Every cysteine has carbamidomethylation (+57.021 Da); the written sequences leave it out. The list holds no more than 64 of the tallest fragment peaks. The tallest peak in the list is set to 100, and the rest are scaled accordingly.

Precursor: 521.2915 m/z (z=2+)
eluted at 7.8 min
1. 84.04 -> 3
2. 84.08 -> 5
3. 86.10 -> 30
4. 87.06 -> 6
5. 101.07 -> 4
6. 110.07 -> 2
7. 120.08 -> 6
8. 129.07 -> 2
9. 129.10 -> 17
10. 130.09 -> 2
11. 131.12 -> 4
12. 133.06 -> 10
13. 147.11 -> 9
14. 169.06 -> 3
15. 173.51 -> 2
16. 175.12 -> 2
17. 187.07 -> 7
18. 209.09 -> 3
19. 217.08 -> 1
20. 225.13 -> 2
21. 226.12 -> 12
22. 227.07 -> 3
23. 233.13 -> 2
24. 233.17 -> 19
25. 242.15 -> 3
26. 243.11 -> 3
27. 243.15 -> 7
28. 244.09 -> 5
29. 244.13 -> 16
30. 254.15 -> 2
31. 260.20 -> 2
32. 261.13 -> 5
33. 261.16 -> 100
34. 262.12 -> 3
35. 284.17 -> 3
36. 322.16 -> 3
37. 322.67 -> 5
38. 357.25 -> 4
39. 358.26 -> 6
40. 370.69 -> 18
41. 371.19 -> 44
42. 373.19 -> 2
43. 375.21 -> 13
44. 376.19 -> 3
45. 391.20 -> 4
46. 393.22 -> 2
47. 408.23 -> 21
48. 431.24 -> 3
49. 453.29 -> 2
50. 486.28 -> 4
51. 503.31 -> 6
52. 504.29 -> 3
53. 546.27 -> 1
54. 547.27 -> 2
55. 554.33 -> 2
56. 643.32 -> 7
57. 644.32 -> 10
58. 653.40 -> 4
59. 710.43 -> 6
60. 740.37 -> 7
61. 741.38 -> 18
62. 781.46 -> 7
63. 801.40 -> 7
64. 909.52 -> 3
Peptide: no reliable match
Observed mass: 1040.568 Da

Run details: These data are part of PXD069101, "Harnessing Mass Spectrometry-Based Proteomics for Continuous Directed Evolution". The sample comes from Saccharomyces cerevisiae. Sample details: method: nano C18 LC, Orbitrap Fusion DDA, label-free. Digest: trypsin. Peptide fragmentation: HCD.